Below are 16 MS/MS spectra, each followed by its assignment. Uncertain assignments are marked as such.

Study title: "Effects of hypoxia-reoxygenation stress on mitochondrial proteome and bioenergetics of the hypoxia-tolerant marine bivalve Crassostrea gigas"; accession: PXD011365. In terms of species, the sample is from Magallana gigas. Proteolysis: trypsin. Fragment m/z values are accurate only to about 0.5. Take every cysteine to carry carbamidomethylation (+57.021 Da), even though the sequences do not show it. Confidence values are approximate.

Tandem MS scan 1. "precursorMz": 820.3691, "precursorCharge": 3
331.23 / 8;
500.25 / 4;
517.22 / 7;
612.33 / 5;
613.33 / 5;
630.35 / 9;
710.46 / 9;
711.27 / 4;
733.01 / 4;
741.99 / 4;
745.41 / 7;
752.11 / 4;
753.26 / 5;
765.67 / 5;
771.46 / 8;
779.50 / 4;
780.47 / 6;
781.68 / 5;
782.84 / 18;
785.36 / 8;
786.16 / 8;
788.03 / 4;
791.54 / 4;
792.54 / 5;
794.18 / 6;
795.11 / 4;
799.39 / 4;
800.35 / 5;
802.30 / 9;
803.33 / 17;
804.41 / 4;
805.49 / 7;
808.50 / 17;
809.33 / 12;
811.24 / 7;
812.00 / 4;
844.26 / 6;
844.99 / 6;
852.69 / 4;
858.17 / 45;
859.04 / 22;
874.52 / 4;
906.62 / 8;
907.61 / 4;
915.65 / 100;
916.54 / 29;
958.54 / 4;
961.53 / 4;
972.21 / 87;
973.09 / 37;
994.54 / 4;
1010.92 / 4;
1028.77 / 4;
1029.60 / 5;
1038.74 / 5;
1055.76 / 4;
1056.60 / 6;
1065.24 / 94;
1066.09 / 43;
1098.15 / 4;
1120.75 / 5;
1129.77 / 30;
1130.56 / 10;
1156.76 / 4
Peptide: NSEWLDSPWGDFFVNKDQM(+15.99)K - 0.90
Modifications: oxidation on M19; Explained intensity: 49%; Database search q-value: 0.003; Neutral mass: 2458.085 Da
Peak assignments: 915.65: y15^2+ | 1065.24: y17^2+ | 972.21: y16^2+ | 858.17: y14^2+ | 1129.77: y18^2+ | 630.35: b5 | 710.46: y17^3+ | 331.23: b3 | 517.22: b4 | 745.41: b6 | 612.33: b5-18 | 500.25: b4-17 | 779.50: y6

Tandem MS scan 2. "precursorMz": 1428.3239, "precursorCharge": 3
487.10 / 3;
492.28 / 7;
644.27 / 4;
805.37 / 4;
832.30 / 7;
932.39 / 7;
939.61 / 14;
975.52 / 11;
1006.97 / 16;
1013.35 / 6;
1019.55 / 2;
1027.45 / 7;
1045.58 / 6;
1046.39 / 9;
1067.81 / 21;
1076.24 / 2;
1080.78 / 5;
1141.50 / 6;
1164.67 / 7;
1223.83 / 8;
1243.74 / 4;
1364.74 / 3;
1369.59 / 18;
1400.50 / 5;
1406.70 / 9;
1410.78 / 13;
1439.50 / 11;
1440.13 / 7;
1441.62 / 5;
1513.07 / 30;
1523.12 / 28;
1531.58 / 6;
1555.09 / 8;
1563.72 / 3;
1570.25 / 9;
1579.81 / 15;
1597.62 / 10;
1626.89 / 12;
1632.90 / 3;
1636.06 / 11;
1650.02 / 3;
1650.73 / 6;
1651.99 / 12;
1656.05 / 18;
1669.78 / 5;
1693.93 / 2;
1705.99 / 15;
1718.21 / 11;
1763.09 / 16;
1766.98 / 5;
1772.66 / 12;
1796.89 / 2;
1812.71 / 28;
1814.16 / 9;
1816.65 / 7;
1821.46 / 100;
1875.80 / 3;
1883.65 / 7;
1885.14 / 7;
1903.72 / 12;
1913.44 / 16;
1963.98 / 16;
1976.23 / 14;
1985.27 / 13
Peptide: NNMTGAENYNLYDSIDDEVLQAYNEFTLATMVYYGLK - 0.60
Neutral mass: 4281.950 Da
Peak assignments: 1513.07: b26^2+ | 1812.71: y15 | 1006.97: y17^2+ | 1705.99: b30^2+ | 1439.50: b25^2+ | 1636.06: y28-18^2+ | 1406.70: y12 | 832.30: b8 | 1027.45: y9-18 | 1883.65: y32^2+ | 1045.58: y9 | 1531.58: y26^2+ | 1141.50: y10-17 | 1650.02: y14 | 1632.90: y14-17

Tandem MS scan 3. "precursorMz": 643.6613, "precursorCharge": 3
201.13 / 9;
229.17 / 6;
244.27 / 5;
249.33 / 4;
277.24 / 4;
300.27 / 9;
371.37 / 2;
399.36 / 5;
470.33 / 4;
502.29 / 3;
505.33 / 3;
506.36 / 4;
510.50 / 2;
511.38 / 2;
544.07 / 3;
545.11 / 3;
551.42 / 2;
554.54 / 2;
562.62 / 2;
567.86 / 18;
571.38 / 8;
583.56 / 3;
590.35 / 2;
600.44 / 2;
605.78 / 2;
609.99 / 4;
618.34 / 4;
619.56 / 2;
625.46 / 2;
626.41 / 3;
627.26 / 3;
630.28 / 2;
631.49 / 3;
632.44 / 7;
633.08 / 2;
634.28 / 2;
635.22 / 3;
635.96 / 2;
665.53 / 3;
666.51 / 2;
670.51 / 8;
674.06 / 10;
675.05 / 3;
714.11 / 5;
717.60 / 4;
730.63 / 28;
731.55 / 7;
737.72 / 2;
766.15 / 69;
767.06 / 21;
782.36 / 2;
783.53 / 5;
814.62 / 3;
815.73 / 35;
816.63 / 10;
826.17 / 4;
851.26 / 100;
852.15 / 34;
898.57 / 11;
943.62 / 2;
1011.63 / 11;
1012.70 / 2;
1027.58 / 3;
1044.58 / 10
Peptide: DIAVAIQDYIHEEEKR - 0.90
Modifications: none; Explained intensity: 57%; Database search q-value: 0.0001; Neutral mass: 1927.962 Da
Peak assignments: 851.26: y14^2+ | 766.15: y12^2+ | 815.73: y13^2+ | 730.63: y11^2+ | 567.86: y14^3+ | 898.57: y15-18^2+ | 674.06: y10^2+ | 201.13: a2 | 300.27: b3 | 229.17: b2 | 399.36: b4 | 609.99: y9^2+ | 470.33: b5 | 583.56: b6

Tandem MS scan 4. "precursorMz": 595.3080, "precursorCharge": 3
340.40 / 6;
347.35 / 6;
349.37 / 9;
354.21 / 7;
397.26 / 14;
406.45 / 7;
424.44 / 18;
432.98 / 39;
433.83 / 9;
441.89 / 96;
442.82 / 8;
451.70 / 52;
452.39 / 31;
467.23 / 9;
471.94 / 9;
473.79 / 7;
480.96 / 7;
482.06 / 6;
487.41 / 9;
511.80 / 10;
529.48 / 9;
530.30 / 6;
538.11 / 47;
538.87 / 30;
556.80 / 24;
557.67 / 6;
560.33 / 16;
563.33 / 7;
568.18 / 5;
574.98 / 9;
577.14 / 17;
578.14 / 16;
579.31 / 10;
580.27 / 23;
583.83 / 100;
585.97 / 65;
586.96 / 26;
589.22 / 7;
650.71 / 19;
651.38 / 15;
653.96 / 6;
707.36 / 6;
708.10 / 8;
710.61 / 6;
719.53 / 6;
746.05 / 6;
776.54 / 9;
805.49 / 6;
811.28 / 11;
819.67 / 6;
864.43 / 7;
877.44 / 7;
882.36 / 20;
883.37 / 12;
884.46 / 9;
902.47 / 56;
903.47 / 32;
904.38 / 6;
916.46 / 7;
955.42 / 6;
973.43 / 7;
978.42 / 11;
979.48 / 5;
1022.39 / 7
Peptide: HVTSGNTNAPTIMIAEK - 0.90
Modifications: none; Explained intensity: 39%; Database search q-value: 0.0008; Neutral mass: 1782.902 Da
Peak assignments: 441.89: b9^2+ | 585.97: y11-18^2+ | 902.47: y8 | 451.70: y8^2+ | 903.47: y8 M+1 | 882.36: b9 | 397.26: b8-18^2+ or a4 | 883.37: b9 M+1 | 811.28: b8 | 487.41: y9^2+ | 349.37: b7^2+ | 406.45: b8^2+ | 973.43: y9 | 864.43: b9-18 | 719.53: b14^2+ | 805.49: y7 | 819.67: b16^2+ | 347.35: y3

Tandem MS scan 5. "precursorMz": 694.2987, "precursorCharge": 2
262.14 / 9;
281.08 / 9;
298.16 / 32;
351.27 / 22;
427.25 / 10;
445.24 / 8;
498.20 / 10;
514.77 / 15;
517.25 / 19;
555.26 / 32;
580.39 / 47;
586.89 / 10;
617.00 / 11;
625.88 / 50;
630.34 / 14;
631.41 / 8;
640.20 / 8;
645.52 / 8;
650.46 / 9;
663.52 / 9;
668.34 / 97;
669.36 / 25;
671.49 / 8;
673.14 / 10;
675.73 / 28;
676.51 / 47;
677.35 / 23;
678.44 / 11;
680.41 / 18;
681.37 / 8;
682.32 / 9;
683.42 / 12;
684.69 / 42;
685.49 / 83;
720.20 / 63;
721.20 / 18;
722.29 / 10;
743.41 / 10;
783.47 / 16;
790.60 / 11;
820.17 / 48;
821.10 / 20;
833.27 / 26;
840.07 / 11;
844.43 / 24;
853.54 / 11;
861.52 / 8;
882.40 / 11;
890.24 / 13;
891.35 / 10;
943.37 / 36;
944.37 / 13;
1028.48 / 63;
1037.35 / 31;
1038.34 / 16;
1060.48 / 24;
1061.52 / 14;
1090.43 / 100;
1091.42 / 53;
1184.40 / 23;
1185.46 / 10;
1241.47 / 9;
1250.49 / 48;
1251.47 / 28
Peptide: HCFCDIGFFGK - 0.99
Modifications: only the fixed ones; Explained intensity: 56%; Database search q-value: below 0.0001; Neutral mass: 1386.583 Da
Peak assignments: 1090.43: y9 | 668.34: y6 | 685.49: parent-18^2+ | 720.20: b5 | 1091.42: y9 M+1 | 625.88: y10^2+ | 1250.49: y10 | 943.37: y8 | 298.16: b2 | 555.26: y5 | 1037.35: b8 | 1251.47: y10 M+1 | 833.27: b6 | 669.36: y6 M+1 | 1184.40: b9 | 351.27: y3 | 721.20: b5 M+1 | 783.47: y7 | 1038.34: b8 M+1 | 944.37: y8 M+1 | 890.24: b7 | 1185.46: b9 M+1 | 498.20: y4 | 1241.47: b10 | 445.24: b3

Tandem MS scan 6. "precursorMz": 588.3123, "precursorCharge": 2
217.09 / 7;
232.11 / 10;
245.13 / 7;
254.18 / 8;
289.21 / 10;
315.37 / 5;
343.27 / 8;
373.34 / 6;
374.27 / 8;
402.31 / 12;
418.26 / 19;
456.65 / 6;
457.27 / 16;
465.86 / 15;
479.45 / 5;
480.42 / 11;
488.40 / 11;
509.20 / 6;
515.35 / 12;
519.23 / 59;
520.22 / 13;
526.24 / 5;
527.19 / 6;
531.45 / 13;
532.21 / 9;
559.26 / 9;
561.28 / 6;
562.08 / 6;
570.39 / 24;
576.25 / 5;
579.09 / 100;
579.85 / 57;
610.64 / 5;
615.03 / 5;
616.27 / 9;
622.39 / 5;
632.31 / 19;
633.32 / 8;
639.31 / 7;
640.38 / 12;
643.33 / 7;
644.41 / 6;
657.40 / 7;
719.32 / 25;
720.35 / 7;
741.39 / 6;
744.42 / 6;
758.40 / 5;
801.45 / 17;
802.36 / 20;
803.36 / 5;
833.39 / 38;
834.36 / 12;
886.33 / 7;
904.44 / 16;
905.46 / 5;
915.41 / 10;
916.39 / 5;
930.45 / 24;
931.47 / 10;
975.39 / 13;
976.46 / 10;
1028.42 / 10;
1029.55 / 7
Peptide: LSAANSITWGR - 0.99
Modifications: none; Explained intensity: 54%; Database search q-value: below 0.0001; Neutral mass: 1174.610 Da
Peak assignments: 579.09: parent-18^2+ | 519.23: y4 | 833.39: y7 | 719.32: y6 | 632.31: y5 | 418.26: y3 | 904.44: y8 | 457.27: b5 | 975.39: y9 | 520.22: y4 M+1 | 640.38: b7-17 | 834.36: y7 M+1 | 488.40: y9^2+ | 976.46: y9 M+1 | 232.11: y2 | 343.27: b4 | 254.18: b3-18 | 633.32: y5 M+1 | 720.35: y6 M+1 | 639.31: b7-18 | 657.40: b7 | 886.33: y8-18 | 741.39: b8-17 | 527.19: b6-17 | 758.40: b8 | 526.24: b6-18 | 905.46: y8 M+1

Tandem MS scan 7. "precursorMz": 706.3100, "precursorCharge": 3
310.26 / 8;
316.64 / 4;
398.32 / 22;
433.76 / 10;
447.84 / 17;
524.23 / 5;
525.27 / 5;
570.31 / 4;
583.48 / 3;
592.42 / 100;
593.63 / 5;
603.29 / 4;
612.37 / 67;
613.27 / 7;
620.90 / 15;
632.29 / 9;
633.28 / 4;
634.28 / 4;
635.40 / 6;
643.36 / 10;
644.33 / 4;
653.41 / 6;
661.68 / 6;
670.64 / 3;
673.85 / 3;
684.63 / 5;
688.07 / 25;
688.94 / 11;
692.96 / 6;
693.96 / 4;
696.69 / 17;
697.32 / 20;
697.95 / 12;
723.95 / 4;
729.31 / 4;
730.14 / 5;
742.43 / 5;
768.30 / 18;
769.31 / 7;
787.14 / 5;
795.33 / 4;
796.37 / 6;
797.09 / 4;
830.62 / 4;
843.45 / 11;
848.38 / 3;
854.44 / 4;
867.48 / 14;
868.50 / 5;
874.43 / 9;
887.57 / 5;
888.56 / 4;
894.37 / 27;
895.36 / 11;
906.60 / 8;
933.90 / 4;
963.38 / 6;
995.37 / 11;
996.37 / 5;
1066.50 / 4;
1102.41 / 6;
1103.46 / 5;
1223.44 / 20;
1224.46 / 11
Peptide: HLDEHYVPYDDVNEESR - 0.99
Modifications: none; Explained intensity: 37%; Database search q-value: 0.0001; Neutral mass: 2115.908 Da
Peak assignments: 612.37: y10^2+ | 894.37: b7 | 398.32: b6^2+ | 1223.44: y10 | 447.84: b7^2+ | 867.48: y14-18^2+ | 895.36: b7 M+1 | 1224.46: y10 M+1 | 632.29: b5 | 661.68: y11^2+ | 692.96: b11^2+ | 963.38: y8 | 635.40: b10^2+ | 742.43: b12^2+ | 634.28: y5 | 316.64: b5^2+ | 633.28: b5 M+1 | 795.33: b6 | 933.90: y15^2+ | 848.38: y7

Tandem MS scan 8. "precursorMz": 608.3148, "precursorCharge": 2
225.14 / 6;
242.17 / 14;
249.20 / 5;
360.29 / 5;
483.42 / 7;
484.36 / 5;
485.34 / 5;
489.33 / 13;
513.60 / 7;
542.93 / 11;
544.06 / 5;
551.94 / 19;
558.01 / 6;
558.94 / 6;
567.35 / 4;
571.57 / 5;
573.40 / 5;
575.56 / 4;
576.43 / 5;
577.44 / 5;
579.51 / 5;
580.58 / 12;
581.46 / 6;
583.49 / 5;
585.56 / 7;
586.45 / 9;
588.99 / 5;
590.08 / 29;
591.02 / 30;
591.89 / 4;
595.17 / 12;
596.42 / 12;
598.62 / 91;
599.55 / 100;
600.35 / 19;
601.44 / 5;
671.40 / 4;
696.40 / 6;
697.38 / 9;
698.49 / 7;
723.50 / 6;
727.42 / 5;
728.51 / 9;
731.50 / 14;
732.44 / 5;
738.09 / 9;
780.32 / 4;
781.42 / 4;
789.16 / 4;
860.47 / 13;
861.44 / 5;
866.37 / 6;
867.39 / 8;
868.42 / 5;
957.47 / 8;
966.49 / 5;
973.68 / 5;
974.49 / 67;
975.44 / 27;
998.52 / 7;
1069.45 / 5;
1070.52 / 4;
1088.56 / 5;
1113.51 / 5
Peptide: IQNEEIENVK - 0.98
Modifications: none; Explained intensity: 44%; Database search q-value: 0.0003; Neutral mass: 1214.615 Da
Peak assignments: 599.55: parent-18^2+ | 974.49: y8 | 975.44: y8 M+1 | 551.94: y9^2+ | 731.50: y6 | 242.17: b2 | 489.33: y4 | 860.47: y7 | 596.42: b5-18 | 542.93: y9-18^2+ | 957.47: y8-17 | 225.14: b2-17 | 485.34: b4 | 732.44: y6 M+1 | 360.29: y3 | 861.44: y7 M+1 | 727.42: b6 | 1069.45: b9

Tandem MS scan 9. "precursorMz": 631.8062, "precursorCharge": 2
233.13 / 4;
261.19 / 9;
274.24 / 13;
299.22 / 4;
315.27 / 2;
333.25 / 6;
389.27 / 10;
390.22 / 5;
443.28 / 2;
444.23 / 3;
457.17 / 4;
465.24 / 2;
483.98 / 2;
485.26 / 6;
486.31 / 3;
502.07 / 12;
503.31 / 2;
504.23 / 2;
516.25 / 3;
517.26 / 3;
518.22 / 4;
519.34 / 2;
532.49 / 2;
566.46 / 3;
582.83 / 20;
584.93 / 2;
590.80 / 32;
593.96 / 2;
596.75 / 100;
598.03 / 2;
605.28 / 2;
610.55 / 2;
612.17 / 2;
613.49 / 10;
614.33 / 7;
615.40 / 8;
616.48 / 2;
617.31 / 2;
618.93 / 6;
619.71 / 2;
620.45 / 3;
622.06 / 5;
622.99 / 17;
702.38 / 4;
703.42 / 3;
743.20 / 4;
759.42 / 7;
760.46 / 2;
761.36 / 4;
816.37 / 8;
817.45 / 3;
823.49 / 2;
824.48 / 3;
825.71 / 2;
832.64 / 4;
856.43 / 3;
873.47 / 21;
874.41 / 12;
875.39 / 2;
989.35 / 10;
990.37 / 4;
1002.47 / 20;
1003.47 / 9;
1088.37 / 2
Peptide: MEEGGGSLIDVR - 0.99
Modifications: none; Explained intensity: 39%; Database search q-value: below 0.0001; Neutral mass: 1261.598 Da
Peak assignments: 873.47: y9 | 1002.47: y10 | 622.99: parent-18^2+ | 274.24: y2 | 502.07: y10^2+ or y4 | 989.35: b10 | 389.27: y3 | 261.19: b2 | 1003.47: y10 M+1 | 816.37: y8 | 615.40: y5 | 759.42: y7 | 485.26: y4-17 | 761.36: b8 | 743.20: b8-18 | 702.38: y6 | 233.13: a2 | 990.37: b10 M+1 | 566.46: y11^2+ | 817.45: y8 M+1 | 760.46: y7 M+1 | 616.48: y5 M+1

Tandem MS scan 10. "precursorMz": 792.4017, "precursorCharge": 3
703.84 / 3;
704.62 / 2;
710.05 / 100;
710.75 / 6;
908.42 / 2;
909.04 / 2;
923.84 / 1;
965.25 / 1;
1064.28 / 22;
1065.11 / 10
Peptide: TFPTINPATGEVICQVAEGDKK - 0.60
Neutral mass: 2374.183 Da
Peak assignments: 710.05: y20^3+ | 1064.28: y20^2+ | 703.84: y20-18^3+

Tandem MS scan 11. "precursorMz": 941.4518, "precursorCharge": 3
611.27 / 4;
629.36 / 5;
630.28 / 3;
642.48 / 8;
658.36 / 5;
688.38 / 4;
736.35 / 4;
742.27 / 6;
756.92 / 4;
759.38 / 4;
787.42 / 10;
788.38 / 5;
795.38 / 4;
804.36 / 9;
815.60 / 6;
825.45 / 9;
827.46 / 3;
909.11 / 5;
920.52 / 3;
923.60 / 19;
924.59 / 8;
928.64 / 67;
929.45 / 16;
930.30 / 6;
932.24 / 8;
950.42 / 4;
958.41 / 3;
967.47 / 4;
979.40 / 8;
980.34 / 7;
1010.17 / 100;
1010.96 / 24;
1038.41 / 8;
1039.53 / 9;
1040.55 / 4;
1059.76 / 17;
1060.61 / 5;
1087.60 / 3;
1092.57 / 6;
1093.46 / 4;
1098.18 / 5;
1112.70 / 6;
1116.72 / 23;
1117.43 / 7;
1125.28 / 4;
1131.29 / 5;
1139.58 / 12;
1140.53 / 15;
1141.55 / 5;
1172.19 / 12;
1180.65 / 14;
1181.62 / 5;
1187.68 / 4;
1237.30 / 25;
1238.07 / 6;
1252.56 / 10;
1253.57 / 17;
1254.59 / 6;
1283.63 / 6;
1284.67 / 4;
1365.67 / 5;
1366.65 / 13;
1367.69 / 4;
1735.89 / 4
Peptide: WYLQNVYPESQMPVEYHALGEIR - 0.90
Modifications: none; Explained intensity: 53%; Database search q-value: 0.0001; Neutral mass: 2821.334 Da
Peak assignments: 1010.17: y17^2+ | 928.64: y16^2+ | 1237.30: y21^2+ | 1116.72: y19^2+ | 1059.76: y18^2+ | 1180.65: y20^2+ | 1252.56: a10 | 787.42: b6-17 or y20^3+ | 825.45: y21^3+ | 804.36: b6 | 642.48: y11^2+ | 815.60: y14^2+ | 1283.63: y11 | 658.36: y6 | 1284.67: y11 M+1 | 795.38: y7 | 688.38: b5-17 | 950.42: b7-17 | 967.47: b7 | 1735.89: b14 | 1087.60: y9 | 958.41: y8

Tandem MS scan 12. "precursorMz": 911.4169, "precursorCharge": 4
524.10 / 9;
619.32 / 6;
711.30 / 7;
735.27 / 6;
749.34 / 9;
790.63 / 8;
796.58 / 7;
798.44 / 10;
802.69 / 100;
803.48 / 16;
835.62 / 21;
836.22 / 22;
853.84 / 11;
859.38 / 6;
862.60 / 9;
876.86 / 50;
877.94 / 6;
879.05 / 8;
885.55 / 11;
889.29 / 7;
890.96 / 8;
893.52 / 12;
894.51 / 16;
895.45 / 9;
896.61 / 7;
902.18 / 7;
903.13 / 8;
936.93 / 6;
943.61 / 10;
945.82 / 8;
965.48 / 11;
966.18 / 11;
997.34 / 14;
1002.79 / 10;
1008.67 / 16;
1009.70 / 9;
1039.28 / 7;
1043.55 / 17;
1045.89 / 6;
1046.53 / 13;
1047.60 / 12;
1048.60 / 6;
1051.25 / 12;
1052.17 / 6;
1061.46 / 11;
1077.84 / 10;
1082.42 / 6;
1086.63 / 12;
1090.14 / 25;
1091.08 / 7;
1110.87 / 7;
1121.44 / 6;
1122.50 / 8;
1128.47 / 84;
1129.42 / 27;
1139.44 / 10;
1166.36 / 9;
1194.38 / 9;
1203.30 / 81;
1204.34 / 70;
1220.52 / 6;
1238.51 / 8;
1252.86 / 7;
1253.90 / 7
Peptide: FLDDEESSSEVPSSDENVKEMEIPSEEVKTEK - 0.99
Modifications: none; Explained intensity: 40%; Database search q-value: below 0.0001; Neutral mass: 3641.638 Da
Peak assignments: 802.69: y21^3+ | 1128.47: y30^3+ | 1203.30: y21^2+ | 836.22: b7 | 835.62: y22^3+ | 1008.67: y27^3+ | 1046.53: y9 | 1139.44: b10 | 862.60: y7 | 749.34: b6 | 1238.51: b11 | 1252.86: y22^2+ | 1121.44: b10-18 | 1220.52: b11-18

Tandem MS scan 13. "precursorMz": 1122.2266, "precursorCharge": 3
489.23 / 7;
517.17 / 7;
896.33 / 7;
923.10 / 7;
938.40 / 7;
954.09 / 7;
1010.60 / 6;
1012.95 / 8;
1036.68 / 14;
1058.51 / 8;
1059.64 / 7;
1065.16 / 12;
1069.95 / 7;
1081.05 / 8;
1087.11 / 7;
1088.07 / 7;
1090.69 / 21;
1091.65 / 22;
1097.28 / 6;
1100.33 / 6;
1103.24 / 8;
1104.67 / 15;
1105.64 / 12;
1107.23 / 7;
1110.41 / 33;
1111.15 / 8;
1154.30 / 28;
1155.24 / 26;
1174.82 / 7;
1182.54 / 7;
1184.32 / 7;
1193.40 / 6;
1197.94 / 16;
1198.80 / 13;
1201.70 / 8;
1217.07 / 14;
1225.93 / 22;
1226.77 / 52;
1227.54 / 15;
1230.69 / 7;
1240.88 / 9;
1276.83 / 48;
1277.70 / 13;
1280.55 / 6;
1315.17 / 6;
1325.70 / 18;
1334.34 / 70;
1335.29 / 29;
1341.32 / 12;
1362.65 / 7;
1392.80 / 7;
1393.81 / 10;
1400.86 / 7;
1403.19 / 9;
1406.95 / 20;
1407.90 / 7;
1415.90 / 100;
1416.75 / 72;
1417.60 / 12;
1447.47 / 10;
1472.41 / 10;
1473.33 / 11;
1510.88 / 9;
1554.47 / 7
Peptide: EEYIYDTGSPELLALTAVSHLVEGTVTAEEK - 0.90
Modifications: none; Explained intensity: 34%; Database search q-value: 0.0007; Neutral mass: 3363.658 Da
Peak assignments: 1415.90: y27^2+ | 1334.34: y26^2+ | 1276.83: y25^2+ | 1154.30: y22^2+ | 1406.95: y27-18^2+ | 1197.94: y23^2+ | 1472.41: y28^2+ | 1510.88: b13 | 1201.70: b22^2+ | 1058.51: b9 | 896.33: b7-18 | 517.17: b4-18 | 1059.64: b9 M+1

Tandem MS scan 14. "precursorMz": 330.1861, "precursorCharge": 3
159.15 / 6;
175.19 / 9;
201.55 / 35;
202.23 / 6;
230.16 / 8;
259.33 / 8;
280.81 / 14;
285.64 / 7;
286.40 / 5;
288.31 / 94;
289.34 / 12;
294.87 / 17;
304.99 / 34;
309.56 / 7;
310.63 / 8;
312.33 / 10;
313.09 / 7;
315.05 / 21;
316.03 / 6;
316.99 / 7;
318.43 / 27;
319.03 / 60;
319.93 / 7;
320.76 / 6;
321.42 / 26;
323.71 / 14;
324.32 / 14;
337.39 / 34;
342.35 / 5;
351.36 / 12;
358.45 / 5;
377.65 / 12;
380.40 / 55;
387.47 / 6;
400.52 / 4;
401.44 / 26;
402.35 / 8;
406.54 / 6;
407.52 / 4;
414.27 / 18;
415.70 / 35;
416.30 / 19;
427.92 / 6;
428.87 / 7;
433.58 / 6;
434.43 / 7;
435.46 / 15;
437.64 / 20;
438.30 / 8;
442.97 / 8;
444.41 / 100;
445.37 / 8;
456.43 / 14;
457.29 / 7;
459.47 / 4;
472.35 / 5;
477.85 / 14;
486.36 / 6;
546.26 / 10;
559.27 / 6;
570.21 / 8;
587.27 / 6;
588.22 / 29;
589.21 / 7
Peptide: TGDKDAILR - 0.99
Modifications: none; Explained intensity: 38%; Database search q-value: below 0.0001; Neutral mass: 987.536 Da
Peak assignments: 444.41: y8^2+ | 288.31: y2 | 201.55: b4^2+ or y3^2+ | 415.70: y7^2+ | 588.22: b6 | 401.44: y3 | 324.32: parent-18^3+ | 351.36: b7^2+ | 175.19: y1 | 259.33: b5^2+ | 589.21: b6 M+1 | 159.15: b2 | 358.45: y6^2+ | 472.35: y4

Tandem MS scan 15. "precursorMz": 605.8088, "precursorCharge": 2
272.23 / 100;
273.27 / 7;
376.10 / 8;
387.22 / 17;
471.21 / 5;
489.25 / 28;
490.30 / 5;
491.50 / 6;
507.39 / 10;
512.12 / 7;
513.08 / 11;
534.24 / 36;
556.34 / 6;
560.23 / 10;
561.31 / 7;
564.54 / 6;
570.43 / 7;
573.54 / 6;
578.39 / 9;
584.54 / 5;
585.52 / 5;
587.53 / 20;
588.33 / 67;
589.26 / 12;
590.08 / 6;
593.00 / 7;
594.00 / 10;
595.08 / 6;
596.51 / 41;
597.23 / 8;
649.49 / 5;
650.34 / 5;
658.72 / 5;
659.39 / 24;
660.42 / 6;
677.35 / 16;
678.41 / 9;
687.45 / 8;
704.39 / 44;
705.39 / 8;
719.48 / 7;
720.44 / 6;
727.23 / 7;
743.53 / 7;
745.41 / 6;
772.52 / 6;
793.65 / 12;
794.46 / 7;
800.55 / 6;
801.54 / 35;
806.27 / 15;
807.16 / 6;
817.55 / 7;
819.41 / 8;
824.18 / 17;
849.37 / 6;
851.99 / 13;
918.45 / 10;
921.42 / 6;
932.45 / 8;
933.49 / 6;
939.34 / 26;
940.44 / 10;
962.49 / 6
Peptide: EYTLVAFDPR - 0.99
Modifications: none; Explained intensity: 60%; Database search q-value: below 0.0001; Organism: Magallana gigas; Neutral mass: 1209.603 Da
Peak assignments: 272.23: y2 | 588.33: b5-18 or y5-17 | 704.39: y6 | 596.51: parent-18^2+ | 534.24: y4 | 489.25: b4-18 | 939.34: b8 | 659.39: b6-18 | 824.18: b7 | 387.22: y3 | 677.35: b6 | 806.27: b7-18 | 507.39: b4 | 918.45: y8 | 940.44: b8 M+1 | 678.41: b6 M+1 | 376.10: b3-18 | 705.39: y6 M+1 | 817.55: y7 | 921.42: b8-18 | 807.16: b7-18 M+1 | 660.42: b6-18 M+1 | 490.30: b4-18 M+1

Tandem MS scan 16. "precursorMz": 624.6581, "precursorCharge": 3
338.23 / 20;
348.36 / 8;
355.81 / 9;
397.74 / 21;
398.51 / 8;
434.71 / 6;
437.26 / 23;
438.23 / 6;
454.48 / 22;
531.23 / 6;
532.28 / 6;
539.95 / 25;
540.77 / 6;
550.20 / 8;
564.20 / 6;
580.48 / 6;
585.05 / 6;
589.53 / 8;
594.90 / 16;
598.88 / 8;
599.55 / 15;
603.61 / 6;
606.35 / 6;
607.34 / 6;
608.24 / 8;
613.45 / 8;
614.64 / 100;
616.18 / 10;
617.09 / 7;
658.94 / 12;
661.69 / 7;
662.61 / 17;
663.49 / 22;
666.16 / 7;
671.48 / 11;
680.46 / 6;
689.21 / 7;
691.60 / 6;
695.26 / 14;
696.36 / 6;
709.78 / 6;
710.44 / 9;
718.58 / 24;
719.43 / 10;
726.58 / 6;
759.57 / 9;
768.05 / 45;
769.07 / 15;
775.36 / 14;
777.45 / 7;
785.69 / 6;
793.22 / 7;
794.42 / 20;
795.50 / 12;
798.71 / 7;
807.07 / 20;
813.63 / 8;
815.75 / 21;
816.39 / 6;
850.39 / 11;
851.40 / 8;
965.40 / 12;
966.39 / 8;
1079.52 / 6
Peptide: NQPAVNAVIDGNEIVYR - 0.99
Modifications: none; Explained intensity: 41%; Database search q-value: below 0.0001; Neutral mass: 1870.952 Da
Peak assignments: 768.05: b15^2+ | 539.95: y9^2+ | 718.58: b14^2+ | 437.26: y3 | 454.48: b9^2+ | 397.74: b8^2+ | 815.75: y15^2+ | 794.42: b8 | 338.23: y2 | 695.26: b7 | 775.36: y6-18 | 965.40: y8 | 795.50: b8 M+1 | 850.39: y7 | 966.39: y8 M+1 | 589.53: y10^2+ | 532.28: y4-18 | 1079.52: b11 | 606.35: b6-18 | 438.23: y3 M+1 | 696.36: b7 M+1